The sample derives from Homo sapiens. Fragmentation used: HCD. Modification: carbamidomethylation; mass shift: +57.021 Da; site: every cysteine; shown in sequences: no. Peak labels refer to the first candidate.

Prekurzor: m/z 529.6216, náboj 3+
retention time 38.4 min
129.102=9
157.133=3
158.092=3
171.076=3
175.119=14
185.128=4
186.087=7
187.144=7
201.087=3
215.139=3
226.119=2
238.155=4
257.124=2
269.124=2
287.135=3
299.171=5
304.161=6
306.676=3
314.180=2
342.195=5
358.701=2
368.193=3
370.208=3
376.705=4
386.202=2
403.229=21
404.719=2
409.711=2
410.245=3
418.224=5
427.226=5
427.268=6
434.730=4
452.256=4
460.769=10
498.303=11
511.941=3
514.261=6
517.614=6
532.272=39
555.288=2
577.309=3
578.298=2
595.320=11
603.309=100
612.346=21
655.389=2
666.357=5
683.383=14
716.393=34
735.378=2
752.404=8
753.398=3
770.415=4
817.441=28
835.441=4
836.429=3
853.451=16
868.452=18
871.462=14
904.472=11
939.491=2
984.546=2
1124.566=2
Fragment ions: AI-CO internal at 157.133 | y1-NH3 at 158.092 | y1 at 175.119 | AI internal at 185.128 | NA internal at 186.087 | TL-CO internal at 187.144 | AE internal at 201.087 | TL internal at 215.139 | b2-NH3 at 226.119 | ANA internal at 257.124 | y2-NH3 at 287.135 | NAI internal at 299.171 | y2 at 304.161 | b6²⁺ at 306.676 | b3 at 314.180 | b7²⁺ at 342.195 | y6²⁺ at 358.701 | NAIA internal at 370.208 | b8-H2O²⁺ at 376.705 | y3-NH3 at 386.202 | y3 at 403.229 | b9-H2O²⁺ at 427.226 | b4 at 427.268 | b5 at 498.303 | y4-H2O at 514.261 | y4 at 532.272 | b6-NH3 at 595.320 | y5 at 603.309 | b6 at 612.346 | a7 at 655.389 | b7-NH3 at 666.357 | b7 at 683.383 | y6 at 716.393 | b8-H2O at 752.404 | b8 at 770.415 | y7 at 817.441 | b9-H2O at 853.451 | b9 at 871.462 | y8 at 904.472 | b10 at 984.546
Top hit: KNAIANASTLAEVER - 0.99
Modifications: none | Chemical formula: C66H115N21O24 | Monoisotopic mass: 1585.8424 Da | Matched intensity: 81% | Protein: U2 small nuclear ribonucleoprotein A' (SNRPA1, P09661) | Measured neutral mass: 1585.843 Da | Stretches of unproven order: K1-A3